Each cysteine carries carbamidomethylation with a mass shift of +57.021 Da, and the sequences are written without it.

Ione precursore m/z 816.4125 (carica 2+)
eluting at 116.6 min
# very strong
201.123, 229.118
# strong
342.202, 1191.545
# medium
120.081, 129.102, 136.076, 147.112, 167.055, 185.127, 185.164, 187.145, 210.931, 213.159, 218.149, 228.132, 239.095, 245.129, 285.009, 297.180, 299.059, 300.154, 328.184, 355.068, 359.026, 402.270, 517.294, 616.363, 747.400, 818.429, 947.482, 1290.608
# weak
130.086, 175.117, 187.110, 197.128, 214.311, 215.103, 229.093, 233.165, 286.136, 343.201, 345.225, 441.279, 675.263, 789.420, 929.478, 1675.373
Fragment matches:
- 147.112: y1 +K
- 218.149: y2 +A
- 402.270: y4 +AL
- 517.294: y5 +D
- 616.363: y6 +V
- 747.400: y7 +M
- 818.429: y8 +A
- 947.482: y9 +E
- 1191.545: y11 +DE
- 1290.608: y12 +V
- 229.118: b2 +DL
- 342.202: b3 +L
- 441.279: b4 +V
- 129.102: y1-H2O
- 130.086: y1-NH3
- 929.478: y9-H2O
- 201.123: a2
- 185.127: int(AL)
- 185.164: int(LV-CO)
- 187.110: int(VD-CO)
- 213.159: int(LV)
- 215.103: int(VD)
- 286.136: int(VDA)
- 300.154: int(DAL)
- 328.184: int(LVD)
- 343.201: b3 isotope
First choice: DLLVDEEAMVDALAK
P(correct): 99%
Modified residues: none
Calculated monoisotopic mass: 1630.8124 Da
Error: -1.2 ppm
Matched intensity: 72%
Cleavages seen: 11 of 14
Neutral mass: 1630.810 Da
Residues whose order the peaks leave open: D1-L2, D5-E6, A12-L13

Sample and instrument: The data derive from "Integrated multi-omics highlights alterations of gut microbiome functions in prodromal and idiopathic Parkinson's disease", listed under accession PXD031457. The sample: organism: human gut metagenome; material: feces. Digestion of the proteins employed trypsin. Instrument | Q Exactive HF.